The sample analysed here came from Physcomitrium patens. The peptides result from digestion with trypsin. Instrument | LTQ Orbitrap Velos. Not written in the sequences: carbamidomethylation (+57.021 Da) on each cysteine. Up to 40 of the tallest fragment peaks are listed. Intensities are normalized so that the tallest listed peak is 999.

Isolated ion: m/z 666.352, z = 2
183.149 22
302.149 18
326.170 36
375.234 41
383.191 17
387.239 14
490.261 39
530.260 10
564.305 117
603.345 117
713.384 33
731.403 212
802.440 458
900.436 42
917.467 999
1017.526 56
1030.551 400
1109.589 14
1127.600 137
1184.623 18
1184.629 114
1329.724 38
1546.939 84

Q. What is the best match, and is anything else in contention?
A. FGPLDAQLDLSR
Confidence in the match: 0.99

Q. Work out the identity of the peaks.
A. b3 (302.149), int PLD (326.170), y3 (375.234), int GPLD (383.191), y4 (490.261), b5 (530.260), y10++ (564.305), y5 (603.345), y6 (731.403), y7 (802.440), y8-NH3 (900.436), y8 (917.467), y9 (1030.551), y10-H2O (1109.589), y10 (1127.600), y11 (1184.629)

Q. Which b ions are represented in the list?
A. b3 and b5.

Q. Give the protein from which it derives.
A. Ureidoglycolate hydrolase (LOC112278229, A0A2K1IAC7), residues 63 to 74.

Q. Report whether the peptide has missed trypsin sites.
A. Missed cleavages: none.

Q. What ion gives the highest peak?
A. The signal at m/z 917.467 corresponds to y8, namely the last 8 residues (DAQLDLSR), charge 1+.